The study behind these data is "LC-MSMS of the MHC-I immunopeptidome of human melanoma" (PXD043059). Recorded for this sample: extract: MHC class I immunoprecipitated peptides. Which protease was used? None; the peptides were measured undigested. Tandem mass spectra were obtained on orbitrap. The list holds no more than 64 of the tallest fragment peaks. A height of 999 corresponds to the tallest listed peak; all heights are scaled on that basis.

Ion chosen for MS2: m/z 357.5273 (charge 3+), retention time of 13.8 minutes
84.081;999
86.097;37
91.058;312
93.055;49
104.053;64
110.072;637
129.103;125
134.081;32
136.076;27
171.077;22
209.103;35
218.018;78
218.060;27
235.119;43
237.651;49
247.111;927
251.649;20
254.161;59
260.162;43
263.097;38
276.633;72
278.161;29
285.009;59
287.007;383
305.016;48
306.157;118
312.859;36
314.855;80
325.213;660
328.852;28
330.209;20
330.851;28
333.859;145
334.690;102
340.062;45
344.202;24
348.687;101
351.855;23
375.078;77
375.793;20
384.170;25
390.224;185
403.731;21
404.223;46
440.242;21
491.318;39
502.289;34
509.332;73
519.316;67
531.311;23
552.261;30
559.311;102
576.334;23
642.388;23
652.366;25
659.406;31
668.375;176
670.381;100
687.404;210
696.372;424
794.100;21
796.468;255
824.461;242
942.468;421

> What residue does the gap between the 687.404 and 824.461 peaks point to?
The match is histidine (H): gap 137.057, residue mass 137.059.

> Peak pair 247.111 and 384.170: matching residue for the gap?
The spacing comes out at 137.059. That corresponds to histidine (H), residue mass 137.059.

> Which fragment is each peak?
{"y2": 247.111, "y3": 384.170, "y5": 552.261, "y5^2+": 276.633, "y8": 942.468, "b4": 519.316, "b4^2+": 260.162, "b6": 687.404, "b6^2+": 344.202, "b7": 824.461, "b4-NH3": 502.289, "b4-NH3^2+": 251.649, "b6-NH3": 670.381, "b7-H2O^2+": 403.731, "b7-NH3^2+": 404.223, "a4": 491.318, "a6": 659.406, "a7": 796.468, "precursor-NH3^3+": 351.855, "internal-HPA": 306.157, "internal-PRHPA": 559.311, "internal-PRHPAH": 696.372, "imm K-NH3": 84.081, "imm M": 104.053, "imm H": 110.072}

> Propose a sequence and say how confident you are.
KPRHPAHPM
Match confidence: secure
Close rivals: none found